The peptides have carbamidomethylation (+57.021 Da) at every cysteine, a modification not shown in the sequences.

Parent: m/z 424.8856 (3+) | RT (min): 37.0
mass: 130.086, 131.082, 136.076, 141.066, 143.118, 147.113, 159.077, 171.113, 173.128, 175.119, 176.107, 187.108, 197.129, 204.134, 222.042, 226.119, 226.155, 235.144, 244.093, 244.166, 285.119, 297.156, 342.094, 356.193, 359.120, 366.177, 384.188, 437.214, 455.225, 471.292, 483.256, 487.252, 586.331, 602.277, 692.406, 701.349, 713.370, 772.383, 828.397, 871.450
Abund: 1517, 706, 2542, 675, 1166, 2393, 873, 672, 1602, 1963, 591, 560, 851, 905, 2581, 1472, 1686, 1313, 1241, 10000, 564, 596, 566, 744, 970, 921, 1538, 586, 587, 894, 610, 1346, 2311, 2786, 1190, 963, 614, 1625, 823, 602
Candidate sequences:
1. GTGSVVAVDQDPK	confident
Mods: none
Calculated monoisotopic mass: 1271.6357 Da
Precursor mass error: -0.6 ppm
Share of listed intensity explained: 58%
Bond coverage: 8 of 12
Protein: Uncharacterized protein (KK1_035728, A0A151RJW2)
Residues: 94-106
Neutral mass: 1271.635 Da
Peaks accounted for: 244.17 = y2, 602.28 = y5, 147.11 = y1, 226.16 = y2-H2O, 772.38 = y7, 384.19 = b5-H2O, 130.09 = y1-NH3, 487.25 = y4, 244.09 = internal-DQ, 143.12 = internal-VA-CO, 359.12 = internal-DQD, 701.35 = y6, 159.08 = b2, 131.08 = a2, 141.07 = b2-H2O, 171.11 = internal-VA, 483.26 = b6-H2O, 871.45 = y8, 285.12 = b4-H2O, 187.11 = internal-SV

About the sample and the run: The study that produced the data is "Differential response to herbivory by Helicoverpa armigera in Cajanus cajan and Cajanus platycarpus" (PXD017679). The sample was prepared from Cajanus cajan. Sample conditions: material: leaf. Digestion enzyme: trypsin. MS used: Q Exactive HF.